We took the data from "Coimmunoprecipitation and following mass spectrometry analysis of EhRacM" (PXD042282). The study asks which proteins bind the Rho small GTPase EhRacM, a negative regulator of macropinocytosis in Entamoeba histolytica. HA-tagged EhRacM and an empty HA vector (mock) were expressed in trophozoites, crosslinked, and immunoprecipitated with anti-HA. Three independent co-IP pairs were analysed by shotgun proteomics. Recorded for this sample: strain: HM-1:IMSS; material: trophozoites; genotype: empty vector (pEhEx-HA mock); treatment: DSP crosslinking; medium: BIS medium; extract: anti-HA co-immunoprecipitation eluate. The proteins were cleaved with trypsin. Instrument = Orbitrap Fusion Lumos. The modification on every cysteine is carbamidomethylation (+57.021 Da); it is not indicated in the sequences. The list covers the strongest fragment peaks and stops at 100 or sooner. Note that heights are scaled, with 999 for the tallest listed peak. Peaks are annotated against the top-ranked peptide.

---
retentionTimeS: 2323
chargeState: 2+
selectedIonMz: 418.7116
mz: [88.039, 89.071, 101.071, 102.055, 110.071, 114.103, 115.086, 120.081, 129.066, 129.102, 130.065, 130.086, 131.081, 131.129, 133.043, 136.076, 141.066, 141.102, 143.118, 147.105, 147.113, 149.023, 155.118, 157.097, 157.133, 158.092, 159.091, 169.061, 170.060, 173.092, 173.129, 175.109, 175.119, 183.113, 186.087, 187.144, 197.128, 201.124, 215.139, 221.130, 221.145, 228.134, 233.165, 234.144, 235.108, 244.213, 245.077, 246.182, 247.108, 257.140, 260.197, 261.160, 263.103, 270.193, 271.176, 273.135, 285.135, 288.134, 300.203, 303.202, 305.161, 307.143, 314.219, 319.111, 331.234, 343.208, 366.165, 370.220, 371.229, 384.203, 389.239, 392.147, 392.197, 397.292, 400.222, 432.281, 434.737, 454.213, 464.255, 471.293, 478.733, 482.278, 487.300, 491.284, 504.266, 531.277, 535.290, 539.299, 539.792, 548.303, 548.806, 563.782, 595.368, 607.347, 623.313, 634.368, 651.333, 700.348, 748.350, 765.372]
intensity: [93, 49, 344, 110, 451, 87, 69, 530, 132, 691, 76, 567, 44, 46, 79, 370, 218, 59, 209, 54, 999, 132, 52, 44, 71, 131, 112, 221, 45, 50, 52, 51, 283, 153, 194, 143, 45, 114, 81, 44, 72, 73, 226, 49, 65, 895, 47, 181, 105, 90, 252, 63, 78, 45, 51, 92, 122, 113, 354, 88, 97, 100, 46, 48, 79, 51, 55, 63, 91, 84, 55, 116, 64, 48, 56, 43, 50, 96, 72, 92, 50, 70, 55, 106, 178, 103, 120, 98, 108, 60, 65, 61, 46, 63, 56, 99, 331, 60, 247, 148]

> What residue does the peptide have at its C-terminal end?
K (lysine).

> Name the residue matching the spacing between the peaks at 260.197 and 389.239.
The distance between the peaks is 129.042, which fits the residue mass of glutamate (E), 129.043.

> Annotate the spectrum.
Imm-D 88.039, Imm-E 102.055, Imm-F 120.081, y1-H2O 129.102, y1-NH3 130.086, y1 147.113, a2 158.092, b2-NH3 169.061, b2 186.087, y2 260.197, a3 305.161, y3-H2O 371.229, y3 389.239, int. FDE 392.147, y4 504.266, y5 651.333, y6-NH3 748.350, y6 765.372

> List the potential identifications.
ANFDEIK
Reliability: 0.99
Other possibilities: n/a

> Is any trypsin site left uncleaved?
No site was missed.